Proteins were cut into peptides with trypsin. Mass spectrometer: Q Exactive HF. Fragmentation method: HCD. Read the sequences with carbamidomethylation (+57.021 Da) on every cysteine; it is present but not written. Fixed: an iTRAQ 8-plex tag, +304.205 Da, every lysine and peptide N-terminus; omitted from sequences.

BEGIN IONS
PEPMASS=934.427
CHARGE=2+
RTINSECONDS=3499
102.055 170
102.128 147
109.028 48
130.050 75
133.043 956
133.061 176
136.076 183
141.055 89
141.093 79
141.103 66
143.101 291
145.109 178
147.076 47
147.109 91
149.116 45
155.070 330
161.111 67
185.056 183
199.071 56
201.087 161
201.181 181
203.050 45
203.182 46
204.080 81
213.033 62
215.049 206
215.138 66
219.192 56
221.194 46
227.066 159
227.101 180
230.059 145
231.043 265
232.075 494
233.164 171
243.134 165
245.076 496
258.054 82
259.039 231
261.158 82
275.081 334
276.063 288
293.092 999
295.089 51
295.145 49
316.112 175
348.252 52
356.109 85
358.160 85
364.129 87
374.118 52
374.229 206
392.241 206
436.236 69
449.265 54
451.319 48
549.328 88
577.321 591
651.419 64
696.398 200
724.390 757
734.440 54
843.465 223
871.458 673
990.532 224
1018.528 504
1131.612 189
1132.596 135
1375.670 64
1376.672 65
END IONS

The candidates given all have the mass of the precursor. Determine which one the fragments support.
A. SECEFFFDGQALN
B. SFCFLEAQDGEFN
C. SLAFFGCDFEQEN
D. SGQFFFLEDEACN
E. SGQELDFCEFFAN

D, namely SGQFFFLEDEACN. The counts of b and y ions that match are 2 for A, 2 for B, 2 for C, 11 for D and 4 for E.

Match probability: 99%
Assigned peaks:
133.06	y1
293.09	y2
364.13	y3
392.24	b1
449.27	b2
577.32	b3
724.39	b4
871.46	b5
1018.53	b6
1131.61	b7
1375.67	b9
275.08	y2-H2O
276.06	y2-NH3
549.33	a3
696.40	a4
843.47	a5
990.53	a6
316.11	int. DEA
356.11	int. EDE-H2O
358.16	int. LED
374.12	int. EDE
102.06	E immonium
133.04	C(cam) immonium
1376.67	b9 M+1